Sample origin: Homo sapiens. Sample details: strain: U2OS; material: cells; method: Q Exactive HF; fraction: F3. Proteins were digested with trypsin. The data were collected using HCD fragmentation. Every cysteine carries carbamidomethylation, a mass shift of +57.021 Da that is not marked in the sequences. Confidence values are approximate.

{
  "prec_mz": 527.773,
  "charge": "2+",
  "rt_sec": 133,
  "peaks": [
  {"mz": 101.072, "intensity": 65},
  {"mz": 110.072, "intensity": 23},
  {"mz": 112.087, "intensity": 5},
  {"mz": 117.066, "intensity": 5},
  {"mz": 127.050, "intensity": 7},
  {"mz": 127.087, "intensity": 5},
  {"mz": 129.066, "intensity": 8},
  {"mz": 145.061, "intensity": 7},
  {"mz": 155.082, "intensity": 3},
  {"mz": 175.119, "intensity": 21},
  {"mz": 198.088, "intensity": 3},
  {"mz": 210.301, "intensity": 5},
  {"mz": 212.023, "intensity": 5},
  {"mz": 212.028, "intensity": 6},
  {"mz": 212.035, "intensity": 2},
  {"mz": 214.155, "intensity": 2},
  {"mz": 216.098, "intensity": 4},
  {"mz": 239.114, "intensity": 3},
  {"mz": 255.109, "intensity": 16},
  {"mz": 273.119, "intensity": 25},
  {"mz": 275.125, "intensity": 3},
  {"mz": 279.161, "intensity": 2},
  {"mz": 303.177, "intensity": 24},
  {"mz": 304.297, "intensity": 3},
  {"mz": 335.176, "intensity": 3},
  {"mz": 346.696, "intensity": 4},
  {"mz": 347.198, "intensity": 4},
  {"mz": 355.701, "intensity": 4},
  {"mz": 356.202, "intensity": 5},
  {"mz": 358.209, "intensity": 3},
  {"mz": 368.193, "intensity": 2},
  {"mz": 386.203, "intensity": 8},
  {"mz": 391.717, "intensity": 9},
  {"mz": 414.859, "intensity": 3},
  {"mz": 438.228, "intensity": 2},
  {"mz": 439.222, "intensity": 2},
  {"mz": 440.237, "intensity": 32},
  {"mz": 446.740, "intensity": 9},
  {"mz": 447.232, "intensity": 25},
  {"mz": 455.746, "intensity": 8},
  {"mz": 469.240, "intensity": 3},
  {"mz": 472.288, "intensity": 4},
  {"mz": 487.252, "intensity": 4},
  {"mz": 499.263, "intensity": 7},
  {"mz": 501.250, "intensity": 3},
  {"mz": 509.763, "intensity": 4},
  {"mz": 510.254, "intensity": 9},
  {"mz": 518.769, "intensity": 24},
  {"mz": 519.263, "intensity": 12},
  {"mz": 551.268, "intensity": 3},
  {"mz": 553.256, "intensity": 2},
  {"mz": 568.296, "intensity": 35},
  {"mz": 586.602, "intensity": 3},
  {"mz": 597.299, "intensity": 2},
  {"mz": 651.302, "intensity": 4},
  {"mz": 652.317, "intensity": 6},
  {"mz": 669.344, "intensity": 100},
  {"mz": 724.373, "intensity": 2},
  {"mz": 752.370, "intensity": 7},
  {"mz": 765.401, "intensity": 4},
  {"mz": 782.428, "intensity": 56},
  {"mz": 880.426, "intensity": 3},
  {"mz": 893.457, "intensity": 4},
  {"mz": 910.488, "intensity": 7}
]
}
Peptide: GSQLTQHQR
Confidence in the match: confident, 99%
Not ruled out: none in contention
PTMs: none | Elemental formula: C42H71N17O15 | Calculated monoisotopic mass: 1053.5316 Da | Matched intensity: 85% | Backbone bonds with an ion: 8 of 8 | Stretches of unproven order: none
Peak labels: imm Q = 101.072, imm H = 110.072, imm R-NH3 = 112.087, a2 = 117.066, b2-H2O = 127.050, b2 = 145.061, y1 = 175.119, int(SQ-H2O) = 198.088, int(SQ) = 216.098, b3-H2O = 255.109, b3 = 273.119, y2 = 303.177, y5^2 = 335.176, a4 = 358.209, b4-H2O = 368.193, b4 = 386.203, y6^2 = 391.717, y3 = 440.237, y7-H2O^2 = 446.740, y7-NH3^2 = 447.232, y7^2 = 455.746, b5-H2O = 469.240, b5 = 487.252, y8^2 = 499.263, prec-H2O^2 = 518.769, prec-NH3^2 = 519.263, y4-NH3 = 551.268, y4 = 568.296, b6-H2O = 597.299, y5-NH3 = 652.317, y5 = 669.344, a7 = 724.373, b7 = 752.370, y6-NH3 = 765.401, y6 = 782.428, b8 = 880.426, y7-NH3 = 893.457, y7 = 910.488